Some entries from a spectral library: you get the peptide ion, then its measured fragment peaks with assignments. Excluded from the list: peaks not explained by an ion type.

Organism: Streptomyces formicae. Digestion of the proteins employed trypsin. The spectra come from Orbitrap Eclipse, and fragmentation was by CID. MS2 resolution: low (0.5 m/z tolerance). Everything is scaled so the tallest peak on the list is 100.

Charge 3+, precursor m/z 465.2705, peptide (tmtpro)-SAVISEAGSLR
437.25 100 b6-H2O++
432.25 97 y4+
481.79 72 b7++
503.31 56 y5+
562.38 38 b3+
675.46 29 b4+
446.21 29 b6++
360.18 28 y7++
338.19 28 b4++
381.72 23 b5++
416.77 19 y8++
719.38 18 y7+
510.33 17 b8++
372.68 16 b5-H2O++
459.30 14 precursor-H2O+++
375.24 12 y3+
632.34 12 y6+
676.45 7 b4+ iso1
504.23 7 y5+ iso1
563.42 6 b3+ iso1
288.19 6 y2+
720.38 5 y7+ iso1
553.80 5 b9++
762.50 4 b5+
633.31 3 y6+ iso1
832.49 2 y8+
Estimated probability: 99%

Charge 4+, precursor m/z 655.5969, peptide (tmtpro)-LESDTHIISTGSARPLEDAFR
760.41 100 y14++
494.29 65 b6++
749.41 50 b4+
816.94 50 y15++
703.86 41 y13++
550.83 37 b7++
850.47 21 b5+
607.40 14 b8++
691.80 13 y19+++
393.27 12 y3+
590.88 12 y16+++
637.29 7 y5+
634.49 7 b3+
547.34 7 b2+
508.34 6 y4+
Estimated probability: 99%

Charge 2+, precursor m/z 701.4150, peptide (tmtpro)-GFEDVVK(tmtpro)
753.41 100 b4+
649.51 89 y3+
951.55 76 b6+
451.30 61 y1+
852.44 42 b5+
550.39 32 y2+
692.47 26 precursor-H2O++
638.41 21 b3+
764.53 19 y4+
893.52 13 y5+
1040.64 11 y6+
509.35 10 b2+
650.54 10 y3+ iso1
754.39 8 b4+ iso1
362.13 8 b1+
952.50 6 b6+ iso1
853.39 4 b5+ iso1
481.37 4 a2+
551.45 4 y2+ iso1
765.44 3 y4+ iso1
610.34 3 a3+
894.48 2 y5+ iso1
1041.55 2 y6+ iso1
Estimated probability: 99%